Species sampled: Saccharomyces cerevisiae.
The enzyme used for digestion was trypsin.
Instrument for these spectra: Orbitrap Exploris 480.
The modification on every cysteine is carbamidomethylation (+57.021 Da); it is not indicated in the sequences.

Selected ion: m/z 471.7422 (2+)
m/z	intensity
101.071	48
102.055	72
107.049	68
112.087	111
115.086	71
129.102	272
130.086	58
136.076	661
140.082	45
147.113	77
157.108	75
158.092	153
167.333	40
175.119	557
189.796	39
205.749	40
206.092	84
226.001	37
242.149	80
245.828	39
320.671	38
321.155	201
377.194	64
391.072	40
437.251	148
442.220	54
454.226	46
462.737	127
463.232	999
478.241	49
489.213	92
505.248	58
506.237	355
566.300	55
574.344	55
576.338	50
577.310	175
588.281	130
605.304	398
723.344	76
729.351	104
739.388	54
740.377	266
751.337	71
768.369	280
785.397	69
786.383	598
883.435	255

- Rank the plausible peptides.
  RGYQ(deam)VYR (99%)

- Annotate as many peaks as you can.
  y1 +R = 175.12, y3 +VY = 437.25, y4 +Q(deam) = 566.30, y5 +Y = 729.35, y6 +G = 786.38, b3 +RGY = 377.19, b4 +Q(deam) = 506.24, b5 +V = 605.30, b6 +Y = 768.37, y1-H2O = 157.11, y1-NH3 = 158.09, y2-NH3 = 321.16, b4-NH3 = 489.21, b5-NH3 = 588.28, b6-NH3 = 751.34, a4 = 478.24, a5 = 577.31, a6 = 740.38, precursor-H2O++ = 462.74, precursor-NH3++ = 463.23, imm R-NH3 = 112.09, imm Y = 136.08